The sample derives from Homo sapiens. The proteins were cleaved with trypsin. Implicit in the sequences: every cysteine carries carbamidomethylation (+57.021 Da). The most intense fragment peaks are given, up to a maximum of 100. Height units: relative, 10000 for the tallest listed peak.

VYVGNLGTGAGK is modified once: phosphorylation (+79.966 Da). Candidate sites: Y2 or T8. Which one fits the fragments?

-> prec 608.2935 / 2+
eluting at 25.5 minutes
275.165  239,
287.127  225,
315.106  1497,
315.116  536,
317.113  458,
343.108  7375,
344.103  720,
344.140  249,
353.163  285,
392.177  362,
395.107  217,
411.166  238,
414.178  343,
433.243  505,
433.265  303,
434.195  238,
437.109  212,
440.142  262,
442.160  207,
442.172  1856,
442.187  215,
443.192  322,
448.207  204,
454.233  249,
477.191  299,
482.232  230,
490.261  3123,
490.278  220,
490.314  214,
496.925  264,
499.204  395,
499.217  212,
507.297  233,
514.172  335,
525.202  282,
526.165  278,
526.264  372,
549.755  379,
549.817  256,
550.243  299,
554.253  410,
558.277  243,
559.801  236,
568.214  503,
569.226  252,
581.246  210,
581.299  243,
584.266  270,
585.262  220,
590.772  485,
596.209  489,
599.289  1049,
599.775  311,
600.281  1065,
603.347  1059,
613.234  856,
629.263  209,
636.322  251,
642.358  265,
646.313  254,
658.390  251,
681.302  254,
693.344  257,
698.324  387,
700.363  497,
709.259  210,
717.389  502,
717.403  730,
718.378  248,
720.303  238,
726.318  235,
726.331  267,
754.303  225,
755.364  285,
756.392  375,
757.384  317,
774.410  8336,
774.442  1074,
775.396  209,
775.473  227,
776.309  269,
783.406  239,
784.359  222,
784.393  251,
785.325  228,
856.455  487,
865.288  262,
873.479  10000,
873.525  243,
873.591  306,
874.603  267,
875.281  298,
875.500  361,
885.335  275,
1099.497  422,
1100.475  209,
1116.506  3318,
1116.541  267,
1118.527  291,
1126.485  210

Putting the modification on Y2 matches b_2 at 343.108, y_9 at 774.410 and y_10 at 873.479; putting it on T8 does not. Y2 carries the modification: VY[Phospho]VGNLGTGAGK.

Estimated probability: 0.99
Ion assignments: 433.24 is y_5; 490.26 is y_6; 603.35 is y_7; 717.39 is y_8; 774.41 is y_9; 873.48 is y_10; 1116.51 is y_11; 343.11 is b_2; 442.17 is b_3; 499.20 is b_4; 613.23 is b_5; 726.32 is b_6; 700.36 is y_8-NH3; 756.39 is y_9-H2O; 757.38 is y_9-NH3; 856.46 is y_10-NH3; 1099.50 is y_11-NH3; 549.76 is y_11-H2O++; 550.24 is y_11-NH3++; 596.21 is b_5-NH3; 315.11 is a_2; 414.18 is a_3; 698.32 is a_6; 599.29 is p-H2O++; 599.78 is p-NH3++; 514.17 is internal Y[Phospho]VGN